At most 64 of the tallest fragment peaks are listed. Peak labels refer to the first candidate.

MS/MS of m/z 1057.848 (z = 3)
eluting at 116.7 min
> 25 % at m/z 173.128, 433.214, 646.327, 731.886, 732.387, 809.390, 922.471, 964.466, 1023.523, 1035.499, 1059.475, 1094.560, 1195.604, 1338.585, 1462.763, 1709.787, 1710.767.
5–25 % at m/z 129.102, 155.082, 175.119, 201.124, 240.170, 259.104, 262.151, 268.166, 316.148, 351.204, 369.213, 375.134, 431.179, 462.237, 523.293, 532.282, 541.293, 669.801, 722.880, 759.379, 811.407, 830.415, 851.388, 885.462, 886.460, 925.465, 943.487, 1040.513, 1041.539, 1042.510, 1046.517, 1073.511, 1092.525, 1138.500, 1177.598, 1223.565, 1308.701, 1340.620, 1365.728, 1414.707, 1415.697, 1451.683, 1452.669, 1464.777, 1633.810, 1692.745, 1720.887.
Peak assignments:
mz,ion
175.119,y1 +R
262.151,y2 +S
433.214,y4 +GN
532.282,y5 +V
646.327,y6 +N
809.390,y7 +Y
922.471,y8 +L
1023.523,y9 +T
1094.560,y10 +A
1195.604,y11 +T
1308.701,y12 +L
1365.728,y13 +G
1462.763,y14 +P
731.886,y14++
1633.810,y16 +GN
1720.887,y17 +S
1040.513,y20++ +MDI
201.124,b2 +SI
316.148,b3 +D
431.179,b4 +D
851.388,b7 +YKE
964.466,b8 +I
1035.499,b9 +A
1092.525,b10 +G
1223.565,b11 +M
1338.585,b12 +D
669.801,b12++
1451.683,b13 +I
1709.787,b16 +SGN
1177.598,y11-H2O
722.880,y14-H2O++
1692.745,b16-NH3
173.128,a2
155.082,PG internal
259.104,SGN internal
268.166,PGL internal
369.213,PGLT internal
375.134,AGMD internal
732.387,y14++ isotope
What it could be:
  SIDDYKEIAGMDISGNPGLTATLYNVGNSR | 99%
Explained intensity: 77%
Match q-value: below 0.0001
Measured neutral mass: 3170.522 Da
Order not shown by the fragments: S1-I2, Y5-E7, G15-N16, G27-N28

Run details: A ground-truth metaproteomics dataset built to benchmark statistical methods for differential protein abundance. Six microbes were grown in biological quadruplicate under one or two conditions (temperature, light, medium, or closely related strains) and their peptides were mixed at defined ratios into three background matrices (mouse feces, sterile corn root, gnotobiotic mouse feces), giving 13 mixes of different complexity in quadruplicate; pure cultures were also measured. The proteins were cleaved with trypsin. Instrument: Orbitrap Exploris 480; fragmentation: HCD.